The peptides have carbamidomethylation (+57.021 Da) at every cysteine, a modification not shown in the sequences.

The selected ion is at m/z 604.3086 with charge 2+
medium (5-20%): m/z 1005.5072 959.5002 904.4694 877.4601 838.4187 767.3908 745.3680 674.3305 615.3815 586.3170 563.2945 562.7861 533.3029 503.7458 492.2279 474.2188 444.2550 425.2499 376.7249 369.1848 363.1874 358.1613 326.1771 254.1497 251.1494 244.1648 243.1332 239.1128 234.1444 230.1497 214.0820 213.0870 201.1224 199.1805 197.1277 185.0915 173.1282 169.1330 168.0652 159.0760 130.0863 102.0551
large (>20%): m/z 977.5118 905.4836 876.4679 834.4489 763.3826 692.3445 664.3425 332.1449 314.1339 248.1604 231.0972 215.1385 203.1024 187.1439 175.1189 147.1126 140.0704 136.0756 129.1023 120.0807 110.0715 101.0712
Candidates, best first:
  TETLASLEDTK (99%)
PTMs: none | Chemical formula: C50H86N12O22 | Intensity explained: 63% | Bond coverage: 8 of 10 | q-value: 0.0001 | From protein: CAP-Gly domain-containing linker protein 1 (CLIP1, P30622) | Protein positions: 1103-1113 | Precursor neutral mass: 1206.603 Da | Residues the ladder does not order: T1-E2, S6-L7
Peak identities:
102.0551	imm(E)
129.1023	y_1-H2O
130.0863	y_1-NH3
147.1126	y_1
159.0760	AS internal
173.1282	SL-CO internal
187.1439	TL-CO internal
197.1277	TL-H2O internal
201.1224	SL internal
203.1024	a_2
213.0870	b_2-H2O
215.1385	TL internal
230.1497	y_2-H2O
231.0972	b_2
243.1332	LE internal
248.1604	y_2
314.1339	b_3-H2O
332.1449	b_3
358.1613	LED internal
363.1874	y_3
474.2188	y_4-H2O
492.2279	y_4
674.3305	y_6-H2O
692.3445	y_6
745.3680	y_7-H2O
763.3826	y_7
876.4679	y_8
959.5002	y_9-H2O
977.5118	y_9

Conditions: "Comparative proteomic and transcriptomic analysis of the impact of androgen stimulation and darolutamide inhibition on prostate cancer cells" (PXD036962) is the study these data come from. Source organism: Homo sapiens. Experimental condition: strain: VCaP; material: prostate cancer cell line. The protein sample was treated with trypsin for digestion. Precursors were fragmented using HCD; instrument: Q Exactive Plus.